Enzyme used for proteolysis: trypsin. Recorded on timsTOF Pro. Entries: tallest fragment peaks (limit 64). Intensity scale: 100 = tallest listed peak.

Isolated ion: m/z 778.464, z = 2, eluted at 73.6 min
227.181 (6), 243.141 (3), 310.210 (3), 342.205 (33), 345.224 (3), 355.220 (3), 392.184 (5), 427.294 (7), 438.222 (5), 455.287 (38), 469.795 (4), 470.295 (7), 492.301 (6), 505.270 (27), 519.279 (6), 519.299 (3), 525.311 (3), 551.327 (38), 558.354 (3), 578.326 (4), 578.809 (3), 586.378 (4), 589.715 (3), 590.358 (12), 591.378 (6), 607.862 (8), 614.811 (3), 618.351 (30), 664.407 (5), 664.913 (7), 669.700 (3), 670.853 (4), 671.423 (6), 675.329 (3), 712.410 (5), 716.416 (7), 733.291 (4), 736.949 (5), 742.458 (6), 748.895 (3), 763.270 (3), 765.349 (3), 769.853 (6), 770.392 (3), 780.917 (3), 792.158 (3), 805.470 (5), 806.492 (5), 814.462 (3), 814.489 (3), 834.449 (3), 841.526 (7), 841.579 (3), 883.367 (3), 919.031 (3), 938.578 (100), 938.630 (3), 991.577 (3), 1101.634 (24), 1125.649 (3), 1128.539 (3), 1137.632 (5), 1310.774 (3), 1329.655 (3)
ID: VELIYPVALNVGLR 99%
PTMs: none
Theoretical neutral mass: 1554.9134 Da
Matched intensity: 63%
Bond coverage: 8 of 13
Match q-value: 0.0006
Neutral mass: 1554.913 Da
Termini: one end was not made by the enzyme
Order not shown by the fragments: V1-E2, L9-V11, G12-R14
Peak identities:
227.181 6 none
243.141 3 none
310.210 3 none
342.205 33 b3
345.224 3 y3
355.220 3 none
392.184 5 none
427.294 7 a4
438.222 5 none
455.287 38 b4
469.795 4 y9++
470.295 7 none
492.301 6 none
505.270 27 none
519.279 6 int ELIY
519.299 3 none
525.311 3 none
551.327 38 y10++
558.354 3 none
578.326 4 none
578.809 3 none
586.378 4 none
589.715 3 none
590.358 12 a5
591.378 6 none
607.862 8 y11++
614.811 3 none
618.351 30 b5
664.407 5 y12++
664.913 7 y12++ iso1
669.700 3 none
670.853 4 none
671.423 6 y6
675.329 3 none
712.410 5 none
716.416 7 none
733.291 4 none
736.949 5 none
742.458 6 y7
748.895 3 none
763.270 3 none
765.349 3 none
769.853 6 none
770.392 3 none
780.917 3 none
792.158 3 none
805.470 5 none
806.492 5 none
814.462 3 b7
814.489 3 none
834.449 3 none
841.526 7 y8
841.579 3 none
883.367 3 none
919.031 3 none
938.578 100 y9
938.630 3 none
991.577 3 none
1101.634 24 y10
1125.649 3 none
1128.539 3 none
1137.632 5 none
1310.774 3 y12-NH3
1329.655 3 none